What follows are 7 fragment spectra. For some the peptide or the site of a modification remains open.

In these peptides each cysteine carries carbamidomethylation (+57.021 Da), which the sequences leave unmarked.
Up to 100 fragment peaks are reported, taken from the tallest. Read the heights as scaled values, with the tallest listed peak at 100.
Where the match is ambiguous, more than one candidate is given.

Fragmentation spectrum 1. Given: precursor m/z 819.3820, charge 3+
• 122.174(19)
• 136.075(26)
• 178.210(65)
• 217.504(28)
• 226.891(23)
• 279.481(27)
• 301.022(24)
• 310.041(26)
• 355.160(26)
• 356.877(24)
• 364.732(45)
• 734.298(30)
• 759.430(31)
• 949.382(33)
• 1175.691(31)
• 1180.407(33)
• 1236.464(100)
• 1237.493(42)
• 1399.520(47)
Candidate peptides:
1. RKPGAFVTISYGDDTNNDNEDK	60%
Fragment assignments: 1236.46 (y11) | 1399.52 (y12) | 949.38 (y8) | 734.30 (y6) | 136.08 (imm. Y)

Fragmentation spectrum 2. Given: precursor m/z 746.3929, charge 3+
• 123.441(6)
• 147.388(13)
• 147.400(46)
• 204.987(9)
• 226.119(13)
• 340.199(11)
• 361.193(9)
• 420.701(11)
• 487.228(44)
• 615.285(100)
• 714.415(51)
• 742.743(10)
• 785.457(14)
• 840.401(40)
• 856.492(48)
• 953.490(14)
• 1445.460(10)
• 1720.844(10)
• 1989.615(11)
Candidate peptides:
1. RTNDQPQINTNVAAPNKVEK	90%
Fragment assignments: 615.29 (b5) | 714.42 (y6) | 856.49 (y8) | 487.23 (b4) | 840.40 (b7) | 953.49 (b8) | 785.46 (y7) | 226.12 (internal QP) | 340.20 (internal PNK) | 420.70 (b7^2)

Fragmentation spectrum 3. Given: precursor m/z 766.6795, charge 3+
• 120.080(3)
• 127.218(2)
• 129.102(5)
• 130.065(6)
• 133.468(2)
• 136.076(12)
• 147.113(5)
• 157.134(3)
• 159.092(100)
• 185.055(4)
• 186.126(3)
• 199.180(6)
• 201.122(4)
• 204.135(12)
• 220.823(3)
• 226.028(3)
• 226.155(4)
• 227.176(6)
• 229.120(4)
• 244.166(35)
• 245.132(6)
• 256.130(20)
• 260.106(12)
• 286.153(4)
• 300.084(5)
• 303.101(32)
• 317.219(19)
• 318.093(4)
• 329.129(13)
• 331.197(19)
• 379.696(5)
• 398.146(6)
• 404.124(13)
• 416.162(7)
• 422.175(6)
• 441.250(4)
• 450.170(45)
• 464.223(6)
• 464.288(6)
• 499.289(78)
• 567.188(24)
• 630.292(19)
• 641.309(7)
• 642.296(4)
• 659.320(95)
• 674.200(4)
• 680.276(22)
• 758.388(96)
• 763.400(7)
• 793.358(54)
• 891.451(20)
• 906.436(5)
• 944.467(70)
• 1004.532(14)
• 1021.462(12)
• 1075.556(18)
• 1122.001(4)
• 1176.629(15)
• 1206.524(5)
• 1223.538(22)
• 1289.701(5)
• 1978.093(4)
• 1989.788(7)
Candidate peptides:
1. IIDCQYIDSDMWVCPASPK	99%
Fragment assignments: 159.09 (imm. W) | 758.39 (y7) | 659.32 (y6) | 499.29 (y5) | 944.47 (y8) | 793.36 (b6) | 244.17 (y2) | 567.19 (internal DCQY) | 1223.54 (b10) | 256.13 (internal PAS) | 331.20 (y3) | 630.29 (b5) | 404.12 (internal DCQ) | 329.13 (internal CPA) | 260.11 (internal VC) | 1021.46 (b8) | 136.08 (imm. Y) | 641.31 (y6-H2O) | 416.16 (internal CPAS) | 227.18 (b2) | 464.22 (y8-NH3^2) | 199.18 (a2) | 147.11 (y1) | 906.44 (b7) | 379.70 (y7^2) | 300.08 (internal DSD-H2O) | 129.10 (y1-H2O) | 318.09 (internal DSD) | 286.15 (internal WV) | 226.16 (y2-H2O) | 642.30 (y6-NH3) | 229.12 (internal ID) | 201.12 (internal ID-CO)

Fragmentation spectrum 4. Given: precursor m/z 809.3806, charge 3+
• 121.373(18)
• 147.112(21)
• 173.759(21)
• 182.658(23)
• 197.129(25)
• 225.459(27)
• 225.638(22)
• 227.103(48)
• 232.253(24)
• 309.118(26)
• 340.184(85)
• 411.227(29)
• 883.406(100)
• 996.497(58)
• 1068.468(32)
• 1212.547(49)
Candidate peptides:
1. AEPEIIMSTNQSEIDEDITYK	90%
Fragment assignments: 883.41 (y7) | 996.50 (y8) | 1212.55 (y10) | 227.10 (internal EP) | 411.23 (y3) | 147.11 (y1)

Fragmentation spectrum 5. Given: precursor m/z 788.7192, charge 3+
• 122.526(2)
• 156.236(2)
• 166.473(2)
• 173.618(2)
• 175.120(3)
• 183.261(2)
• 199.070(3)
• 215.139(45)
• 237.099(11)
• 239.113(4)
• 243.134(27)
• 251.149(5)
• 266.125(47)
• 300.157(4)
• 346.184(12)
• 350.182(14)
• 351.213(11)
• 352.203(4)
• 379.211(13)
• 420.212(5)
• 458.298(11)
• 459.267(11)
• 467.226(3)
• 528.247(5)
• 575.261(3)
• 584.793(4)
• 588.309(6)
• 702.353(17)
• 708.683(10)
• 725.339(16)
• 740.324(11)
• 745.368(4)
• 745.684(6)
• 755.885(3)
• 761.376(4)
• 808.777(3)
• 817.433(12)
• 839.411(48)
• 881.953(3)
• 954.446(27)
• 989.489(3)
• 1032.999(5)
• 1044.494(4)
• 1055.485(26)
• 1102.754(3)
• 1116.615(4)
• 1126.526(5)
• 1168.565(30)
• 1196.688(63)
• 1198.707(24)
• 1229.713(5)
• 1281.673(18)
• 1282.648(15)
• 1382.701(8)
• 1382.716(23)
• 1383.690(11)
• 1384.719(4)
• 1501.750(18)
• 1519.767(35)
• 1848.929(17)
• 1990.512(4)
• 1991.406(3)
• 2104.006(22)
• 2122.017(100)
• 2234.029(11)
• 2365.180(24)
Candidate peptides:
1. LEGSESELHTLITDHNELGGGR	99%
Fragment assignments: 2122.02 (y20) | 839.41 (y8) | 215.14 (a2) | 1519.77 (y14) | 1168.57 (y11) | 954.45 (y9) | 243.13 (b2) | 1055.49 (y10) | 2104.01 (y20-H2O) | 1281.67 (y12) | 1501.75 (y14-H2O) | 1848.93 (y17) | 702.35 (y7) | 346.18 (y4) | 459.27 (y5) | 2234.03 (y21-NH3) | 1382.70 (y13) | 588.31 (y6) | 1033.00 (y19^2) | 251.15 (internal LH) | 528.25 (y10^2) | 420.21 (y8^2) | 239.11 (internal HT) | 300.16 (b3) | 584.79 (y11^2) | 989.49 (y18^2) | 467.23 (internal SELH) | 175.12 (y1)

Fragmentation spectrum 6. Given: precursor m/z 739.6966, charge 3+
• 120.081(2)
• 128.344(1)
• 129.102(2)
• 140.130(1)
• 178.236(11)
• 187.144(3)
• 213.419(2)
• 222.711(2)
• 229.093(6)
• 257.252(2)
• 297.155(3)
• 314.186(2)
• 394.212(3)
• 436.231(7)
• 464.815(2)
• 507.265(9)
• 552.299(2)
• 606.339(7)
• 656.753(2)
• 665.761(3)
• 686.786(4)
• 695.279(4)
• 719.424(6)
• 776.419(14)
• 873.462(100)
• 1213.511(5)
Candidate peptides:
1. GGNLGGPGGYNGETLPPAQWFK	60%
Fragment assignments: 873.46 (y7) | 776.42 (y6) | 229.09 (b3) | 1213.51 (b14-H2O) | 297.16 (internal PAQ) | 129.10 (y1-H2O) | 120.08 (imm. F)

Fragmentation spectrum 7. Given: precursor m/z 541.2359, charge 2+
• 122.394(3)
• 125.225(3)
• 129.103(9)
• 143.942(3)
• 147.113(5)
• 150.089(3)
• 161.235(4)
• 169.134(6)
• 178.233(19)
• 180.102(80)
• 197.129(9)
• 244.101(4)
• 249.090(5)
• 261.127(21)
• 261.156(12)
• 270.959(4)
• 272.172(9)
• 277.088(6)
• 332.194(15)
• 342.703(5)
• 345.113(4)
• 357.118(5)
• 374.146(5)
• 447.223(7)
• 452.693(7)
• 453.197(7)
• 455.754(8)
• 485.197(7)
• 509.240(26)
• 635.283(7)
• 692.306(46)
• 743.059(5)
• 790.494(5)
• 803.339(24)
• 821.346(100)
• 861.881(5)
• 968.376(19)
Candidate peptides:
1. LM(+15.99)EGGMDANK	99%
Fragment assignments: 821.35 (y8) | 692.31 (y7) | 509.24 (p-CH4SO^2) | 803.34 (y8-H2O) | 261.13 (b2) | 968.38 (y9) | 332.19 (y3) | 261.16 (y2) | 197.13 (b2-CH4SO) | 129.10 (y1-H2O) | 447.22 (y4) | 635.28 (y6) | 277.09 (internal M(+15.99)E) | 249.09 (internal M(+15.99)E-CO) | 147.11 (y1)

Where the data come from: Organisms in this study: Spodoptera frugiperda and Trichoplusia ni. For digestion, trypsin was used. Multiply charged fragments may be listed at their singly charged m/z, since the data were charge-deconvoluted.